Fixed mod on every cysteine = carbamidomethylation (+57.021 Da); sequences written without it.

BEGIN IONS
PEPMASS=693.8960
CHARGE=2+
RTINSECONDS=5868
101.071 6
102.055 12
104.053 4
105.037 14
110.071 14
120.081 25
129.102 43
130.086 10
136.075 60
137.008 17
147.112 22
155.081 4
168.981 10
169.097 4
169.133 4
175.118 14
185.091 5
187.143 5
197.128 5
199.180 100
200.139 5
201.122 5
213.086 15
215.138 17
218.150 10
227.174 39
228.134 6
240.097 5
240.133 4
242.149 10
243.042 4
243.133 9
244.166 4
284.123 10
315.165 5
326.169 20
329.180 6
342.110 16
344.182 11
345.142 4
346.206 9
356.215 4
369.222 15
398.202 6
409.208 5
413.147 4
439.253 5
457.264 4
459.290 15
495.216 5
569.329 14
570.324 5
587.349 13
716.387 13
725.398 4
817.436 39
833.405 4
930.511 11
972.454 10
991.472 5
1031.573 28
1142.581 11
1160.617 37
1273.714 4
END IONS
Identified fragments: 147.112 = y1 +K, 218.150 = y2 +A, 346.206 = y3 +Q, 459.290 = y4 +L, 587.349 = y5 +Q, 716.387 = y6 +Q(+0.98), 817.436 = y7 +T, 930.511 = y8 +L, 1031.573 = y9 +T, 1160.617 = y10 +E, 1273.714 = y11 +I, 227.174 = b2 +II, 356.215 = b3 +E, 457.264 = b4 +T, 129.102 = y1-H2O, 130.086 = y1-NH3, 200.139 = y2-H2O, 201.122 = y2-NH3, 329.180 = y3-NH3, 570.324 = y5-NH3, 439.253 = b4-H2O, 199.180 = a2, 187.143 = internal TL-CO, 197.128 = internal TL-H2O, 215.138 = internal TL, 242.149 = internal QL, 243.133 = internal IE, 326.169 = internal IET-H2O, 344.182 = internal IET, 101.071 = Imm-Q, 102.055 = Imm-E
Hits:
1) IIETLTQ(+0.98)QLQAK, 0.98
Molecular formula: C61H107N15O21
Precursor mass error: +0.6 ppm
Backbone bonds with an ion: 11 of 11
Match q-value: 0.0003
Protein: Prefoldin subunit 2 (PFDN2, F6V169)
Location: 100-111
Order not shown by the fragments: none

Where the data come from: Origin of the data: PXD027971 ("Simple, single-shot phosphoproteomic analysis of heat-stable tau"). Species in the dataset: Macaca mulatta and Rattus norvegicus. Proteins were cut into peptides with trypsin. Acquisition was done on Q Exactive.